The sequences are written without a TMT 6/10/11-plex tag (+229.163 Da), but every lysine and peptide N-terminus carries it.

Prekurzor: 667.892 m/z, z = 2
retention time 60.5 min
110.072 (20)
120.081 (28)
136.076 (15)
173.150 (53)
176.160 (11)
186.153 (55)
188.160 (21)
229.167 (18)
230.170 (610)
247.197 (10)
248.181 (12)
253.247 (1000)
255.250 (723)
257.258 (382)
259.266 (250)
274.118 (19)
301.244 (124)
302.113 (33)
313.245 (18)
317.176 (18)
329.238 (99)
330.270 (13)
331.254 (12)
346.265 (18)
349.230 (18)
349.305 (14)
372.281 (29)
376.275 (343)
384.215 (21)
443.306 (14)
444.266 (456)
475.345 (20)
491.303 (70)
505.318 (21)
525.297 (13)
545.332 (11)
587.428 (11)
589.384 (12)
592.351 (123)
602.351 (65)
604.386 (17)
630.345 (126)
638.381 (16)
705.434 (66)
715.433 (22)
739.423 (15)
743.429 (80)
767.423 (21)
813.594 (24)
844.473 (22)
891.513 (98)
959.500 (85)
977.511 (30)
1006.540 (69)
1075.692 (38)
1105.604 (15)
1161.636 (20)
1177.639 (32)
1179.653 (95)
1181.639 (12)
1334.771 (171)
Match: VDWLTDK 0.99
Mods: only the fixed ones
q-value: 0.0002
Interpreted peaks: 376.275 -> y1, 491.303 -> y2, 592.351 -> y3, 705.434 -> y4, 891.513 -> y5, 1006.540 -> y6, 329.238 -> b1, 444.266 -> b2, 630.345 -> b3, 743.429 -> b4, 844.473 -> b5, 959.500 -> b6, 301.244 -> a1, 602.351 -> a3, 715.433 -> a4, 1334.771 -> p, 230.170 -> intact tag

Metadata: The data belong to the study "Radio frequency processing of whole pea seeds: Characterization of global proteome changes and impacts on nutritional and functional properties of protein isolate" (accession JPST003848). This one is from Lathyrus oleraceus subsp. oleraceus. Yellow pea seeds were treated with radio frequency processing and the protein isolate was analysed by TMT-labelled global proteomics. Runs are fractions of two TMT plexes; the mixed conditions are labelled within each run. Sample conditions: material: seed protein isolate. Proteolytic enzyme: trypsin. Note that the instrument was Q Exactive.